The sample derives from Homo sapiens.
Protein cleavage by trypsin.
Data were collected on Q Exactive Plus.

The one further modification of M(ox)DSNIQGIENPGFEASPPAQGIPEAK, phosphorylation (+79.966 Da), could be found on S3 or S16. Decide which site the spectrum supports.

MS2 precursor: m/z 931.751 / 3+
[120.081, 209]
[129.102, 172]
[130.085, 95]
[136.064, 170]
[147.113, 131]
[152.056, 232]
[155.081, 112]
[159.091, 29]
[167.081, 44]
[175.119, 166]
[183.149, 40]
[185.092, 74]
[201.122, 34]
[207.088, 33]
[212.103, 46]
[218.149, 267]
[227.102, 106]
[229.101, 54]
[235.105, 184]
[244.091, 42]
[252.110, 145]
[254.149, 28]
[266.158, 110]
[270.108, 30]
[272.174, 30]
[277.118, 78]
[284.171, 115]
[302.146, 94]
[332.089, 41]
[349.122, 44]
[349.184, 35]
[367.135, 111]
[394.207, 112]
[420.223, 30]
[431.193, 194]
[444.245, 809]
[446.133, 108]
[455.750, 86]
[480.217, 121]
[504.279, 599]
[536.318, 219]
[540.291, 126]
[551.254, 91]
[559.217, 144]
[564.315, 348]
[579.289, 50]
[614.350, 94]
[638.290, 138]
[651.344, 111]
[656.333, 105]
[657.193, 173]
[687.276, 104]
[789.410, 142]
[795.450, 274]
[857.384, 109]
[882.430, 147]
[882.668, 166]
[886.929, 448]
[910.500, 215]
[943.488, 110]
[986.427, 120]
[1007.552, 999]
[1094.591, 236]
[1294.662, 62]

Site assignment: S3 (M(ox)DS(ph)NIQGIENPGFEASPPAQGIPEAK). The signal assigned to b5 at 657.193, y11 at 1094.591 and y13 at 1294.662 is compatible with S3 and not with S16.

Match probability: 99%
Ions assigned: 120.081 [immonium F], 129.102 [y1-H2O], 130.085 [y1-NH3], 147.113 [y1], 155.081 [PG internal], 167.081 [SP-H2O internal], 185.092 [SP internal], 201.122 [y2-NH3], 212.103 [NP internal], 218.149 [y2], 227.102 [PE internal], 244.091 [EN internal], 277.118 [FE internal], 332.089 [b3-H3PO4], 394.207 [PPAQ internal], 431.193 [PGFE internal], 444.245 [y4], 446.133 [b4-H3PO4], 455.750 [y9²⁺], 504.279 [y10²⁺], 559.217 [b5-H3PO4], 564.315 [PPAQGI internal], 614.350 [y6], 657.193 [b5], 687.276 [b6-H3PO4], 857.384 [b8-H3PO4], 910.500 [y9], 986.427 [b9-H3PO4], 1007.552 [y10], 1094.591 [y11], 1294.662 [y13]